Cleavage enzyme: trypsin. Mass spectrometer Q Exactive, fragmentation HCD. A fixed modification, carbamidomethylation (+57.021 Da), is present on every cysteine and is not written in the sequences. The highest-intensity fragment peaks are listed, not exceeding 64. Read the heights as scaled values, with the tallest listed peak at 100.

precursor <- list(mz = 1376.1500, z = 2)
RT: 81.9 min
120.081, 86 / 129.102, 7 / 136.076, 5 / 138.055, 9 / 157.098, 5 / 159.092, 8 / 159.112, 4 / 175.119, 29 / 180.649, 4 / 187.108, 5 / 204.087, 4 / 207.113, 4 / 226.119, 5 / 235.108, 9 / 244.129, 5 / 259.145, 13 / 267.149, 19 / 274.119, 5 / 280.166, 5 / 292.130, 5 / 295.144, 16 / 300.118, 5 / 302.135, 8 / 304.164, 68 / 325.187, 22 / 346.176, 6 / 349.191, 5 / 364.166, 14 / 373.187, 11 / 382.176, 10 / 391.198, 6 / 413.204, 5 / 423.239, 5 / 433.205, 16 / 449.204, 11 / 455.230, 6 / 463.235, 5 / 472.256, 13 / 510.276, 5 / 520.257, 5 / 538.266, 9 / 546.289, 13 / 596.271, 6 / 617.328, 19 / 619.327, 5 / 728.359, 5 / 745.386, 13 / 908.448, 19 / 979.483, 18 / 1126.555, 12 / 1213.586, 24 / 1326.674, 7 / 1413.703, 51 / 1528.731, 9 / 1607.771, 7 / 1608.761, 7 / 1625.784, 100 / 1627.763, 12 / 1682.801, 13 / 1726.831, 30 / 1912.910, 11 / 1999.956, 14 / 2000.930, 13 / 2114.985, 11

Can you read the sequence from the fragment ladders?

With m/z 1376.1500 and charge 2+, the precursor has a neutral mass of 2750.285 Da.

y series | from C-terminus | start H2O + H+ (19.018):
y1 175.119: +156.101 = R
y3 433.205: +258.086 = a gap consistent with E + E
y4 546.289: +113.084 = L/I
y5 617.328: +71.039 = A
y6 745.386: +128.058 = Q
y7 908.448: +163.062 = Y
y8 979.483: +71.035 = A
y9 1126.555: +147.072 = F
y10 1213.586: +87.031 = S
y11 1326.674: +113.088 = L/I
y12 1413.703: +87.029 = S
y13 1528.731: +115.028 = D
y14 1625.784: +97.053 = P
y15 1726.831: +101.047 = T
y16 1912.910: +186.079 = W
y17 1999.956: +87.046 = S
y18 2114.985: +115.029 = D
The whole peptide (MH+) lies 636.31 above the last y ion, matching a gap (residues unknown)

b-ion series, N-terminus onward, starting at 1.007 (a proton):
b(n) 157.098: +156.091 = a gap consistent with R, or G + V
b(n) 304.164: +147.066 = F
b(n) 538.266: +234.102 = a gap consistent with A + Y, or F + S, or H + P

From b 538.266, y 2114.985 and the neutral mass: 99.05 = V

So far the sequence reads (156.091 Da)F(234.102 Da)VDSWTPDSLSFAYQAL(258.086 Da)R, with masses in place of the unread parts. Read L as L or I.

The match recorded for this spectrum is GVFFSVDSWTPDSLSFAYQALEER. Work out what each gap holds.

156.091 = GV (calculated 156.090)
234.102 = FS (calculated 234.100)
258.086 = EE (calculated 258.085)
Total: 2750.286 Da calculated, 2750.285 Da from the precursor.

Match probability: 0.95
Ions assigned: 175.119 [y1 +R], 433.205 [y3 +EE], 546.289 [y4 +L], 617.328 [y5 +A], 745.386 [y6 +Q], 908.448 [y7 +Y], 979.483 [y8 +A], 1126.555 [y9 +F], 1213.586 [y10 +S], 1326.674 [y11 +L], 1413.703 [y12 +S], 1528.731 [y13 +D], 1625.784 [y14 +P], 1726.831 [y15 +T], 1912.910 [y16 +W], 1999.956 [y17 +S], 2114.985 [y18 +D], 157.098 [b2 +GV], 304.164 [b3 +F], 538.266 [b5 +FS], 728.359 [y6-NH3], 1607.771 [y14-H2O], 1608.761 [y14-NH3], 520.257 [b5-H2O], 619.327 [b6-H2O], 129.102 [a2], 159.112 [int SV-CO], 187.108 [int SV], 207.113 [int FS-CO], 235.108 [int FS], 267.149 [int FF-CO], 274.119 [int SW], 292.130 [int YQ], 295.144 [int FF], 300.118 [int PDS], 302.135 [int SVD], 364.166 [int FFS-H2O], 382.176 [int FFS], 413.204 [int PDSL], 449.204 [int FSVD], 120.081 [immonium F], 136.076 [immonium Y], 159.092 [immonium W]